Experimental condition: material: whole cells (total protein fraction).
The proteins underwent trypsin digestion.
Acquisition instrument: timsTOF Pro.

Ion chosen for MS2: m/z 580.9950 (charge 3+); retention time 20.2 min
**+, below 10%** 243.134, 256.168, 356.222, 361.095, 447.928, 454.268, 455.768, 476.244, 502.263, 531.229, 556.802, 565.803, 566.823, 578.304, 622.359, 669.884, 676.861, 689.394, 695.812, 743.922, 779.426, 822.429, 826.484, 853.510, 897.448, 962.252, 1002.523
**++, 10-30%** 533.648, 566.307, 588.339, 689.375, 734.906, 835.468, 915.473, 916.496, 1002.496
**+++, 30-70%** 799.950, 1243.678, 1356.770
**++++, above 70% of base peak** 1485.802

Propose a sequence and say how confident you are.
1. AALEIIKSPETLDNVK | 99%

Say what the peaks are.
* 243.134 = int. LE
* 256.168 = b3
* 556.802 = y10-H2O²⁺
* 565.803 = y10²⁺
* 588.339 = y5
* 622.359 = y11²⁺
* 669.884 = y12-H2O²⁺
* 689.375 = y6
* 734.906 = y13-NH3²⁺
* 799.950 = y14²⁺
* 835.468 = y15²⁺
* 915.473 = y8
* 1002.523 = y9
* 1243.678 = y11
* 1356.770 = y12
* 1485.802 = y13

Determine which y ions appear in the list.
y5, y6, y8, y9, y10, y11, y12, y13, y14 and y15.

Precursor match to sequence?
The theoretical m/z is 580.9962, which gives an error of -2.1 ppm.